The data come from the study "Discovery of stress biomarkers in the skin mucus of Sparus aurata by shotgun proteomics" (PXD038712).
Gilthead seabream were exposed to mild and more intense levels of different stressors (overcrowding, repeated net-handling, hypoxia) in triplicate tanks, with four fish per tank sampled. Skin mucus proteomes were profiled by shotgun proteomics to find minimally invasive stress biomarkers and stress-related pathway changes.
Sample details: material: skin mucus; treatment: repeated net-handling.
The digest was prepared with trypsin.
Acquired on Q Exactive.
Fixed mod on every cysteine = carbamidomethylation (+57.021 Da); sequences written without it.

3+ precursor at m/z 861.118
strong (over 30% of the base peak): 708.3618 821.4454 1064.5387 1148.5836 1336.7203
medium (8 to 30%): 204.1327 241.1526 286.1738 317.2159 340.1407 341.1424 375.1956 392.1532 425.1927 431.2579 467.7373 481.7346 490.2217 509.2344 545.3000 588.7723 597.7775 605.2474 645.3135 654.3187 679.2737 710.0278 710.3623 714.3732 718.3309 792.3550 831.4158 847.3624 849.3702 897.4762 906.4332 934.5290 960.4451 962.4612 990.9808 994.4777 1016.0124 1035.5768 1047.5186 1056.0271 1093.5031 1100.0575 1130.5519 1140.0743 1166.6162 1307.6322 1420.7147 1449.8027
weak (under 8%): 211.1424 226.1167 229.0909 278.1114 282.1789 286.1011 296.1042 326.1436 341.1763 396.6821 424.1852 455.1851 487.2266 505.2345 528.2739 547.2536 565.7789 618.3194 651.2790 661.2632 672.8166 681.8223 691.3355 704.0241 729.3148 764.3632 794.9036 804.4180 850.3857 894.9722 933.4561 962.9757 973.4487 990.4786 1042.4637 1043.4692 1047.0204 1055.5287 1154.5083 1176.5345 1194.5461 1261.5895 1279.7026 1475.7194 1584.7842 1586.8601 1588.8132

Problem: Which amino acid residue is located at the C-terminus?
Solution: That is lysine (K).

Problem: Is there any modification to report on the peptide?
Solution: None to report.

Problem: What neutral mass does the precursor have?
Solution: 2580.332 Da, calculated as (m/z − 1.00728) × 3.

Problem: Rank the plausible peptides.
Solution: TAIPAPGADNSHIGIMTILYNNIGK (prob. 99%)

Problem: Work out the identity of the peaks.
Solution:
204.1327 → y2
211.1424 → internal-IP
226.1167 → internal-APG
229.0909 → internal-NN
278.1114 → internal-YN
282.1789 → internal-AIP
286.1738 → b3
317.2159 → y3
341.1424 → internal-PGAD
392.1532 → internal-YNN
431.2579 → y4
455.1851 → internal-PGADN
505.2345 → internal-LYNN
509.2344 → internal-PAPGAD
528.2739 → y5-17
545.3000 → y5
691.3355 → y6-17
708.3618 → y6
804.4180 → y7-17
821.4454 → y7
934.5290 → y8
1016.0124 → y19^2
1035.5768 → y9
1055.5287 → y20-18^2
1056.0271 → y20-17^2
1064.5387 → y20^2
1100.0575 → y21^2
1140.0743 → y22-17^2
1148.5836 → y22^2
1166.6162 → y10
1279.7026 → y11
1336.7203 → y12
1449.8027 → y13
1586.8601 → y14